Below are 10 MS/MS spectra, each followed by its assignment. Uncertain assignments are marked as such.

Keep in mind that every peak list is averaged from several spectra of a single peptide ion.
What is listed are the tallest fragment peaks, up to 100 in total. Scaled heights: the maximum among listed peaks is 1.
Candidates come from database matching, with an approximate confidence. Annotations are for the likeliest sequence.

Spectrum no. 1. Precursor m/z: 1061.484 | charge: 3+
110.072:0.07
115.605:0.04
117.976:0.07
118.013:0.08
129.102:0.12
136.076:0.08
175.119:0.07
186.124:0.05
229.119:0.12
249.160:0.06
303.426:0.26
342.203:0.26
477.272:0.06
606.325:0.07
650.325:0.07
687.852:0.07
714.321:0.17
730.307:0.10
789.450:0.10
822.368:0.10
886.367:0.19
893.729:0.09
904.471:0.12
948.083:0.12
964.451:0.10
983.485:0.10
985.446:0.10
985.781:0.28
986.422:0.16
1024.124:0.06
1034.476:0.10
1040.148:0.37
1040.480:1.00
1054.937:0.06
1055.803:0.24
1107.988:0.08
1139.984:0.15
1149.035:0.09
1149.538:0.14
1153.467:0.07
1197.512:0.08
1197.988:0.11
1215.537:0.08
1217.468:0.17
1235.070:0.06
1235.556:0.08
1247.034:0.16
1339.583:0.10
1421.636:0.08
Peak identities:
175.119: y1 +R
714.321: y5
886.367: y7 +GD
1217.468: y10 +SED
730.307: y12^2+ +NK
986.422: y16^2+
1054.937: y17^2+ +H
1139.984: y19^2+ +GL
1197.512: y20^2+ +D
1247.034: y21^2+ +V
1339.583: y23^2+ +GK
985.446: y25^3+ +LY
229.119: b2 +LD
342.203: b3 +L
789.450: b7
904.471: b8 +D
606.325: b11^2+ +GLH
687.852: b12^2+ +Y
983.485: b17^2+
1149.035: b20^2+ +SED
1235.070: b22^2+ +GD
650.325: y5-CH4SO
822.368: y7-CH4SO
1153.467: y10-CH4SO
1107.988: y19-CH4SO^2+
1040.148: p-CH4SO^3+
1055.803: p-NH3^3+
186.124: internal GK
110.072: H immonium
136.076: Y immonium
985.781: y25^3+ M+1
1040.480: p-CH4SO^3+ M+1
1149.538: b20^2+ M+1
1235.556: b22^2+ M+1
Suggested sequence: LDLYGKVDGLHYFSDNKSEDGDQTYM(ox)R
Assignment confidence: 0.99
Mods: oxidation on M26 | Elemental formula: C138H204N36O49S | Share of listed intensity explained: 78%

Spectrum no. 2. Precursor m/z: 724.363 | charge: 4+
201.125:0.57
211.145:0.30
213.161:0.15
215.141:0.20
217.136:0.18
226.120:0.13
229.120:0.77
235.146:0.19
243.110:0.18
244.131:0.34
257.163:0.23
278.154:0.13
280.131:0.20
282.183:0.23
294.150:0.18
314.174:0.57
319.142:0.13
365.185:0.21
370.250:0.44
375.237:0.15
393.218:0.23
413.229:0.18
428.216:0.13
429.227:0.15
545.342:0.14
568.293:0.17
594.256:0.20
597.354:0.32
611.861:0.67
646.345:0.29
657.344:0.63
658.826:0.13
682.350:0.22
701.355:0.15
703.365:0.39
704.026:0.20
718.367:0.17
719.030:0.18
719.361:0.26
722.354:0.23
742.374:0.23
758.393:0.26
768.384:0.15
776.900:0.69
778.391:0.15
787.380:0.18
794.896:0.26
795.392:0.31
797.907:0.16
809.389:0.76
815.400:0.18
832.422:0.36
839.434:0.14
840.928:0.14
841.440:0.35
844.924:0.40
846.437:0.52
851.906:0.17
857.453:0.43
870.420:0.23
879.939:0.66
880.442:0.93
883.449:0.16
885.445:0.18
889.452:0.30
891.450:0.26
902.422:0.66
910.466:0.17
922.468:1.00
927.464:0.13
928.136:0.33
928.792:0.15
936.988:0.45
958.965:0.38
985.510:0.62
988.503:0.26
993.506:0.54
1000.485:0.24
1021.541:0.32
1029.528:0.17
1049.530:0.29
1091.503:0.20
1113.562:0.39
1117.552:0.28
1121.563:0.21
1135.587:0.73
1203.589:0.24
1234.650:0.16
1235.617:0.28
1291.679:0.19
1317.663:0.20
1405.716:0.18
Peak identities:
278.154: y2 +MK
365.185: y3 +S
594.256: y5 +ND
722.354: y6 +K
809.389: y7 +S
922.468: y8 +L
1021.541: y9 +V
1135.587: y10 +N
568.293: y10^2+
1234.650: y11 +V
1291.679: y12 +G
646.345: y12^2+
1405.716: y13 +N
703.365: y13^2+
776.900: y14^2+ +F
840.928: y15^2+ +Q
891.450: y16^2+ +T
718.367: y20^3+
846.437: y23^3+ +IDR
889.452: y24^3+ +E
229.120: b2 +LD
742.374: b6
841.440: b7 +V
985.510: b9 +SG
1113.562: b10 +Q
880.442: b16^2+
768.384: y14-NH3^2+
832.422: y15-NH3^2+
1203.589: y22-H2O^2+
910.466: b8-H2O
201.125: a2
213.161: internal VL
226.120: internal VSG-H2O
244.131: internal VSG
319.142: internal FNG
Suggested sequence: LDEIDRVSGQTQFNGVNVLSKNDSMK
Assignment confidence: 0.99
Mods: none | Elemental formula: C121H200N36O44S | Share of listed intensity explained: 45%

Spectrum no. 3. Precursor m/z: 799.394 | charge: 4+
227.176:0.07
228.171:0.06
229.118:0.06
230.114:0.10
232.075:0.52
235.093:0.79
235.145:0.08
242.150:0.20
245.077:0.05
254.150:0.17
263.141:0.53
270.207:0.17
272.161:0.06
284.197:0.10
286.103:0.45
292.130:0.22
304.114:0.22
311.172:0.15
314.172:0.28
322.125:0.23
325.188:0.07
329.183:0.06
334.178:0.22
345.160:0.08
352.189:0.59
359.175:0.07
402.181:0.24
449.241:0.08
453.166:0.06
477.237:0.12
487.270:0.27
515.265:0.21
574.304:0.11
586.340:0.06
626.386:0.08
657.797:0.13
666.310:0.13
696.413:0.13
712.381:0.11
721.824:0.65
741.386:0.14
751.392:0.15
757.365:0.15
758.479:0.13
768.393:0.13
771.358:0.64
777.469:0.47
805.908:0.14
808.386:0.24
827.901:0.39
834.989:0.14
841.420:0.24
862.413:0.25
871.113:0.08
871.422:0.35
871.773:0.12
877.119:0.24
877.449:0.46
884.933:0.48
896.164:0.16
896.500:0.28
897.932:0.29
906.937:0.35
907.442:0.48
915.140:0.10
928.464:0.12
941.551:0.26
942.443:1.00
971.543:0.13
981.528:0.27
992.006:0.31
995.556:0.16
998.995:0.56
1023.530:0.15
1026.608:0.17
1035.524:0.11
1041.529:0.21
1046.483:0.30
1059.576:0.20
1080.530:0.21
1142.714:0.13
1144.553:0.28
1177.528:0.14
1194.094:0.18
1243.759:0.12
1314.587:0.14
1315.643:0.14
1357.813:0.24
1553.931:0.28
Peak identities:
235.093: y2 +TD
322.125: y3 +S
453.166: y4 +M
808.386: y7 +KNI
1035.524: y9 +QV
314.172: b3 +LAE
477.237: b4 +Y
768.393: b6 +KY
1046.483: b8 +YD
1177.528: b9 +M
1314.587: b10 +H
657.797: b10^2+
721.824: b11^2+ +Q
771.358: b12^2+ +V
827.901: b13^2+ +I
871.422: b14^2+ +S
906.937: b15^2+ +A
942.443: b16^2+ +A
998.995: b17^2+ +L
1080.530: b18^2+ +Y
1144.553: b19^2+ +Q
1194.094: b20^2+ +V
877.119: b22^3+ +KN
304.114: y3-H2O
862.413: b14-H2O^2+
897.932: b15-H2O^2+
449.241: a4
228.171: internal VK
230.114: internal SAA
254.150: internal ISA-H2O
272.161: internal ISA
292.130: internal YQ
359.175: internal NIM
487.270: internal KNIM
877.449: b22^3+ M+1
907.442: b15^2+ M+1
Suggested sequence: LAEYKYYDMHQVISAALYQVKNIMSTD
Assignment confidence: 0.99
Mods: none | Elemental formula: C144H220N34O44S2 | Share of listed intensity explained: 50% | From protein: UDP-galactopyranose mutase (glf, P37747)

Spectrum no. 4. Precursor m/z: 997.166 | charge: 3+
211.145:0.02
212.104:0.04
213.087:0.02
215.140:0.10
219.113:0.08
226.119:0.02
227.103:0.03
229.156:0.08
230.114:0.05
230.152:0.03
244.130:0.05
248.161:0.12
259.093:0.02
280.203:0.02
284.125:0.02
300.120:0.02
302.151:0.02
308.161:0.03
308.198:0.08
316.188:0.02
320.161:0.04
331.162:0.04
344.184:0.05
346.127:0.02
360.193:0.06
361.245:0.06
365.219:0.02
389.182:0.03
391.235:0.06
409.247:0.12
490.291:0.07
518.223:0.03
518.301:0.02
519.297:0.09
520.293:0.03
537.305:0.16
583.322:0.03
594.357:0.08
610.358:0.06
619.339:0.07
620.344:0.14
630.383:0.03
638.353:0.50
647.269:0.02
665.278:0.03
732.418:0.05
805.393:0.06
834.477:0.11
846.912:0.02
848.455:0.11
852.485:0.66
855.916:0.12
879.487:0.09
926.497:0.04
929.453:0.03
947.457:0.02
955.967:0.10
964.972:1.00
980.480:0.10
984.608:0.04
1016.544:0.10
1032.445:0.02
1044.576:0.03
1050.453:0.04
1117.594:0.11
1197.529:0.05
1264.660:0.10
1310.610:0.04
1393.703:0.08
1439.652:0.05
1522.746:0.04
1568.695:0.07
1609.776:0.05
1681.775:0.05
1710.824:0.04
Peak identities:
248.161: y2 +TK
361.245: y3 +L
490.291: y4 +E
619.339: y5 +E
732.418: y6 +L
879.487: y7 +F
1016.544: y8 +H
1117.594: y9 +T
1264.660: y10 +F
1393.703: y11 +E
1522.746: y12 +E
1609.776: y13 +S
805.393: y13^2+
1710.824: y14 +T
855.916: y14^2+
929.453: y15^2+ +F
964.972: y16^2+ +A
391.235: b3 +KYV
230.152: y2-H2O
846.912: y14-H2O^2+
955.967: y16-H2O^2+
302.151: internal AFT-H2O
320.161: internal AFT
344.184: internal ELT
346.127: internal SEE
Suggested sequence: KYVLAGEGN(deam)KAFTSEEFTHFLEELTK
Assignment confidence: 0.99
Mods: deamidation on N9 | Elemental formula: C137H205N31O44 | Share of listed intensity explained: 42% | From protein: Enolase (eno, P0A6P9)

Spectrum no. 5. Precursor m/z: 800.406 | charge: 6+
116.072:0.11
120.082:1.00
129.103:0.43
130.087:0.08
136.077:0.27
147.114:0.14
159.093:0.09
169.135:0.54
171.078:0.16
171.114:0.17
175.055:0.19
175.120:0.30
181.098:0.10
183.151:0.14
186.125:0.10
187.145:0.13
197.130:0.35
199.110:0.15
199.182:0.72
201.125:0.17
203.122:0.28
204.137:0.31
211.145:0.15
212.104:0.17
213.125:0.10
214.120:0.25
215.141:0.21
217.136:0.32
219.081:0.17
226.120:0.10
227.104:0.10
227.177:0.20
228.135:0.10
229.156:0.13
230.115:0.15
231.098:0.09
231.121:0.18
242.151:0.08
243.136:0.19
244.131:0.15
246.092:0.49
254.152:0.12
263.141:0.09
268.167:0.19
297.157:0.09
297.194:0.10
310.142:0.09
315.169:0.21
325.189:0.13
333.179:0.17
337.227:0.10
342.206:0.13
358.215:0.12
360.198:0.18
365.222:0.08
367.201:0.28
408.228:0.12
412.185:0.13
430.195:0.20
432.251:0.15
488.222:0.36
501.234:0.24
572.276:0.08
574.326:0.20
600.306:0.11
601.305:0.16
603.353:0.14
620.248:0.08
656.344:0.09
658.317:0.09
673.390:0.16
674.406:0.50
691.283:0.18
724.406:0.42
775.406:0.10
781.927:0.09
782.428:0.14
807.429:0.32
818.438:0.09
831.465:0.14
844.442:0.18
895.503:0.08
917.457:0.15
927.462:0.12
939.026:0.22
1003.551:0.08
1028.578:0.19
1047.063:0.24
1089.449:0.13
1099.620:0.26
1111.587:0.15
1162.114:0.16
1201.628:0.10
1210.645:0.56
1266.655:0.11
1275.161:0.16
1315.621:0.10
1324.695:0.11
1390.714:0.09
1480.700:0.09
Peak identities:
175.120: y1 +R
674.406: y6
781.927: y13^2+
831.465: y14^2+ +V
895.503: y15^2+ +K
939.026: y16^2+ +S
1003.551: y17^2+ +E
1047.063: y18^2+ +S
1111.587: y19^2+ +E
1162.114: y20^2+ +T
1210.645: y21^2+ +P
807.429: y21^3+
1275.161: y22^2+ +E
1324.695: y23^2+ +V
227.177: b2 +LI
342.206: b3 +D
917.457: b8
1480.700: b13
1201.628: y21-H2O^2+
1266.655: y22-NH3^2+
1315.621: b12-H2O
658.317: b12-H2O^2+
199.182: a2
212.104: internal AGT-H2O
228.135: internal VAG
230.115: internal AGT
268.167: internal PVA
325.189: internal PVAG
120.082: F immonium
136.077: Y immonium
782.428: y13^2+ M+1
Suggested sequence: LIDYGFHAPTMSFPVAGTLMVEPTESESKVELDRFIDAMLAIR
Assignment confidence: 0.90
Mods: none | Elemental formula: C216H338N52O65S3 | Share of listed intensity explained: 37% | From protein: Glycine dehydrogenase (decarboxylating) (gcvP, P33195)

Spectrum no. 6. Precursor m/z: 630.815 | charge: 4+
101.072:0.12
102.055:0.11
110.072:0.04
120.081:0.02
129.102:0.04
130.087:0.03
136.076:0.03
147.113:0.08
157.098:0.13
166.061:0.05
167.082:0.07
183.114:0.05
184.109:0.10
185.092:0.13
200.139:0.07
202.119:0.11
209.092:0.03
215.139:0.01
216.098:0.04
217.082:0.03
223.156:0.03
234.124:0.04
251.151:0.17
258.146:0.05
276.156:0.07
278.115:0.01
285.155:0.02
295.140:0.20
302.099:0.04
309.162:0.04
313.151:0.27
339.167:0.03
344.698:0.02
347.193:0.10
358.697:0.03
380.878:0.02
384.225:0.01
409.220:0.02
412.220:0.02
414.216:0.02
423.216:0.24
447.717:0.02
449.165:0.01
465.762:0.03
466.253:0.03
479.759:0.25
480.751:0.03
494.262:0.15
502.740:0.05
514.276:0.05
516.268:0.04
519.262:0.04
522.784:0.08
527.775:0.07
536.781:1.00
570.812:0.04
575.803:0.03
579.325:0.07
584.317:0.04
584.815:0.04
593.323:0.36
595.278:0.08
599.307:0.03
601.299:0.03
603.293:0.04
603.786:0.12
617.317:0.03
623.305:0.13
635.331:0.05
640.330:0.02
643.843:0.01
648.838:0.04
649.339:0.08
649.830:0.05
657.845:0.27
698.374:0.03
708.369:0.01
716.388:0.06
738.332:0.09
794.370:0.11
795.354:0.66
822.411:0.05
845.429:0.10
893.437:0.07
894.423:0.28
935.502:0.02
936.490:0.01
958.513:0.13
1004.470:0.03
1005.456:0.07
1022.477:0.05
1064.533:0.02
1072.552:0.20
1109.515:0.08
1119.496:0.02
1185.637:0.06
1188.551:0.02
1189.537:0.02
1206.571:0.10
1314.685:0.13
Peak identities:
147.113: y1 +K
276.156: y2 +E
347.193: y3 +A
494.262: y4 +F
623.305: y5 +E
738.332: y6 +N(deam)
795.354: y7 +G
894.423: y8 +V
447.717: y8^2+
1022.477: y9 +Q
1109.515: y10 +S
1206.571: y11 +P
603.786: y11^2+
251.151: b2 +LH
516.268: b5 +GAH
617.317: b6 +T
309.162: b6^2+
716.388: b7 +V
358.697: b7^2+
845.429: b8 +E
423.216: b8^2+
958.513: b9 +L
479.759: b9^2+
1072.552: b10 +N
536.781: b10^2+
1185.637: b11 +L
593.323: b11^2+
1314.685: b12 +E
657.845: b12^2+
129.102: y1-H2O
130.087: y1-NH3
258.146: y2-H2O
1004.470: y9-H2O
1005.456: y9-NH3
502.740: y9-H2O^2+
1188.551: y11-H2O
1189.537: y11-NH3
595.278: y11-NH3^2+
599.307: b6-H2O
698.374: b7-H2O
414.216: b8-H2O^2+
527.775: b10-H2O^2+
584.317: b11-H2O^2+
584.815: b11-NH3^2+
648.838: b12-H2O^2+
223.156: a2
157.098: internal VG
167.082: internal PS-H2O
185.092: internal PS
216.098: internal SQ
285.155: internal QVG
295.140: internal PSQ-H2O
302.099: internal GN(deam)E
313.151: internal PSQ
409.220: internal AHTV
412.220: internal PSQV
449.165: internal GN(deam)EF
101.072: Q immonium
102.055: E immonium
110.072: H immonium
120.081: F immonium
Suggested sequence: LHGAHTVELNLEPSQVGN(deam)EFAEK
Assignment confidence: 0.99
Mods: deamidation on N18 | Elemental formula: C110H170N30O38 | Share of listed intensity explained: 81% | From protein: NAD-dependent protein deacylase (cobB, P75960)

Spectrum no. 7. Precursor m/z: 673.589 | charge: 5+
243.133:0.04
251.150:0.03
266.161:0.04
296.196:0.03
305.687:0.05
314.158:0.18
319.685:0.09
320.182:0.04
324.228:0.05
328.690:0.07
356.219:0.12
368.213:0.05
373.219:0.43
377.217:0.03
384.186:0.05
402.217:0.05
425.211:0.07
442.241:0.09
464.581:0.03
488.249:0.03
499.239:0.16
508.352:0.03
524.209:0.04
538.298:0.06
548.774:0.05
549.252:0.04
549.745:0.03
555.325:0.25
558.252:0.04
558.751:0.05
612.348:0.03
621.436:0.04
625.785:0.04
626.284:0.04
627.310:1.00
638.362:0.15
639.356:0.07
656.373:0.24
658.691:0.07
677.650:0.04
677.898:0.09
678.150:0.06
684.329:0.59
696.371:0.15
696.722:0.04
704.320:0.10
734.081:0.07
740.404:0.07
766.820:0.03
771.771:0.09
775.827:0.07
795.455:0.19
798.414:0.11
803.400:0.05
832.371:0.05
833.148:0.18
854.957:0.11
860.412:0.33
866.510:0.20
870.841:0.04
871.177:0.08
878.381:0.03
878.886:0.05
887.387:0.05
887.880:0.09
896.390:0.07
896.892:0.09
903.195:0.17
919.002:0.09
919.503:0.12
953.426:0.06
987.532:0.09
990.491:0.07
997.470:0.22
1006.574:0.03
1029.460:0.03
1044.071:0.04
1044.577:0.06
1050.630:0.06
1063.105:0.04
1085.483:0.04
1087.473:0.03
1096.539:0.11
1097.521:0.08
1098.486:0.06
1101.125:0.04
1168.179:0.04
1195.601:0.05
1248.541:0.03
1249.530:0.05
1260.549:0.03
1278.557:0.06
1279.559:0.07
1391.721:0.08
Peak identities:
373.219: y3 +PTR
488.249: y4 +D
704.320: y6 +SE
860.412: y8 +GV
997.470: y9 +H
499.239: y9^2+
1096.539: y10 +V
548.774: y10^2+
1195.601: y11 +V
1391.721: y13 +PV
696.371: y13^2+
464.581: y13^3+
798.414: y15^2+ +GF
854.957: y16^2+ +L
919.002: y17^2+ +K
987.532: y18^2+ +H
658.691: y18^3+
1044.071: y19^2+ +L
734.081: y20^3+ +L
771.771: y21^3+ +I
795.455: y22^3+ +A
833.148: y23^3+ +L
870.841: y24^3+ +L
903.195: y25^3+ +P
425.211: b4-H2O
538.298: b5-H2O
296.196: internal PVV
324.228: internal PLL
508.352: internal PLLAI
621.436: internal PLLAIL
871.177: y24^3+ M+1
919.503: y17^2+ M+1
1044.577: y19^2+ M+1
Suggested sequence: KQAN(deam)LTPLLAILLHKLGFPVVVHGVSEDPTR
Assignment confidence: 0.99
Mods: deamidation on N4 | Elemental formula: C155H255N41O42 | Share of listed intensity explained: 39% | From protein: Uncharacterized protein YbiB (ybiB, P30177)

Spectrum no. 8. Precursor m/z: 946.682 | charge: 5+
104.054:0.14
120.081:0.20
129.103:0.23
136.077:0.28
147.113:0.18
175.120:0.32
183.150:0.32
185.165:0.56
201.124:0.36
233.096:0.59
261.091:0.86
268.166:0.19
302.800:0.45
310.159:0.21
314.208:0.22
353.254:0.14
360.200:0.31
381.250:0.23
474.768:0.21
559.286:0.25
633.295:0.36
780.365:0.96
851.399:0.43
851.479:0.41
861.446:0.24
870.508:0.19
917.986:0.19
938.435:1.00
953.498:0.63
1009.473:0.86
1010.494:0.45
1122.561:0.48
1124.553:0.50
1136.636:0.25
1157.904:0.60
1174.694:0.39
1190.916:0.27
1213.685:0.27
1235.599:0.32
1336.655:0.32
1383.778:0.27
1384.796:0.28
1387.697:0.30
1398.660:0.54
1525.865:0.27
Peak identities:
175.120: y1 +R
360.200: y3 +GQ
633.295: y6 +DSA
780.365: y7 +F
851.399: y8 +A
938.435: y9 +S
1009.473: y10 +A
1122.561: y11 +L
1336.655: y13 +DV
851.479: b8
474.768: b9^2+ +P
1174.694: b11 +LI
917.986: b18^2+
953.498: b19^2+ +A
201.124: a2
104.054: M immonium
120.081: F immonium
Suggested sequence: LDAQGRPIPLIAETGGMNAM(ox)IVDSSALTEQVVVDVLASAFDSAGQR
Assignment confidence: 0.85
Competing matches: something else - 0.15
Mods: oxidation on M20 | Elemental formula: C202H334N56O70S2 | Share of listed intensity explained: 44% | From protein: Bifunctional protein PutA (putA, P09546)

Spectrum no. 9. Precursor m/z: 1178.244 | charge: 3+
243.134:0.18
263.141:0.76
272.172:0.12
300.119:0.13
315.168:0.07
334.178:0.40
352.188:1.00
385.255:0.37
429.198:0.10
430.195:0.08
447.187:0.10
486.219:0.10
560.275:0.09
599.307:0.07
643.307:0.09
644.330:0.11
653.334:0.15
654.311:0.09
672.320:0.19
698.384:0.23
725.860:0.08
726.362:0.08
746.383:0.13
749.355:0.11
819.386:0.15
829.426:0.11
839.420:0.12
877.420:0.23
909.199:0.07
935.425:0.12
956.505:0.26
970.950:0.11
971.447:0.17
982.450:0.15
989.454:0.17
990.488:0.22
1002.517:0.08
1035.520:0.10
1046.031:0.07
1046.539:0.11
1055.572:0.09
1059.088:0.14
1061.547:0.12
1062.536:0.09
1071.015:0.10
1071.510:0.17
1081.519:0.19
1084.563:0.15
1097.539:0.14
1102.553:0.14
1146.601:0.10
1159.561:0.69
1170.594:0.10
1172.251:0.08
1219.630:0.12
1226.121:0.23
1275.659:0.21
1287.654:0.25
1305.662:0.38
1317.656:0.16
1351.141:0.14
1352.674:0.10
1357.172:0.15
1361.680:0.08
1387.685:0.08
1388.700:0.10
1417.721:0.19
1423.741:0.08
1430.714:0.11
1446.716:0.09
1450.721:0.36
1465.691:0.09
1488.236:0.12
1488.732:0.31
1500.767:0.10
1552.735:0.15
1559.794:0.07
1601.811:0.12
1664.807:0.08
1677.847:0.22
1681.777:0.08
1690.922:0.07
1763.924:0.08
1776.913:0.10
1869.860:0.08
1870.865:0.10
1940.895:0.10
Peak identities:
272.172: y2 +PR
385.255: y3 +L
698.384: y6 +PTD
829.426: y7 +M
989.454: y8 +C(cam)
1159.561: y10 +GL
1287.654: y11 +K
644.330: y11^2+
1450.721: y12 +Y
725.860: y12^2+
1677.847: y14 +NI
839.420: y14^2+
1776.913: y15 +V
1046.539: y18^2+ +SN(deam)L
1097.539: y28^3+
243.134: b2 +LE
429.198: b4 +AD
672.320: b6 +KD
819.386: b7 +F
982.450: b8 +Y
1081.519: b9 +V
971.447: y8-H2O
654.311: b6-H2O
315.168: internal ADK
430.195: internal ADKD
726.362: y12^2+ M+1
Suggested sequence: LEADKDFYVC(cam)SLSN(deam)LVNIYKGLC(cam)MPTDLPR
Assignment confidence: 0.99
Mods: carbamidomethylation on C10, deamidation on N14 and carbamidomethylation on C23 | Elemental formula: C156H246N38O49S3 | Share of listed intensity explained: 33% | From protein: Glutamate synthase [NADPH] large chain (gltB, P09831)

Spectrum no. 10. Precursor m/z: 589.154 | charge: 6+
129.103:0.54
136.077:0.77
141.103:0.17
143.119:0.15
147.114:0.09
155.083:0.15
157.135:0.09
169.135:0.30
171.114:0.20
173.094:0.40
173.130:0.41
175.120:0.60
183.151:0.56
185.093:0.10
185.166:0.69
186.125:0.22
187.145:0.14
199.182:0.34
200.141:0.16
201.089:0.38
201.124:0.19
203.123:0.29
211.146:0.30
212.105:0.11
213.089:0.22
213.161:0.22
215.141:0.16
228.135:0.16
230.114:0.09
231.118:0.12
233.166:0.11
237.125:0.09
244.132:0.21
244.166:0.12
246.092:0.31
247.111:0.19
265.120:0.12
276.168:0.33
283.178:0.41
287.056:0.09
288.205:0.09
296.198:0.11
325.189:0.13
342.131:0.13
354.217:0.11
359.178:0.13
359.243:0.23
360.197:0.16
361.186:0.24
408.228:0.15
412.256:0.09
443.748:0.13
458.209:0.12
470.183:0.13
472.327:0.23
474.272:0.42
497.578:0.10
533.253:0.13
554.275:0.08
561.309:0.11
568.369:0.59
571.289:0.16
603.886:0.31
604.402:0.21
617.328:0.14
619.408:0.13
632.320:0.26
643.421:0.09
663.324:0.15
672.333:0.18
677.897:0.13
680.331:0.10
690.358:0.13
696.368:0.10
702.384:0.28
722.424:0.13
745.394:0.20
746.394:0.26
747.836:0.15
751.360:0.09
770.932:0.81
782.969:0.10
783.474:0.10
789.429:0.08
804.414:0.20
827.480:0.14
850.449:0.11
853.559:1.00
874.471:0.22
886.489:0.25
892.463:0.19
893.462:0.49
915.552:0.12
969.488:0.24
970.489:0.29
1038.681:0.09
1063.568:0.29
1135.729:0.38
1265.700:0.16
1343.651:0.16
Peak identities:
147.114: y1 +K
244.166: y2 +P
412.256: y4 +PA
617.328: b17^3+
129.103: y1-H2O
283.178: y6-NH3^2+
360.197: b6-NH3^2+
789.429: b7-H2O
Suggested sequence: KRPEQPALATFAMPDVPPAPTPAEPAAPVVAPAPK
Assignment confidence: 0.60
Competing matches: something else - 0.40

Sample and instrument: The sample was taken from Escherichia coli. Fragmented using HCD.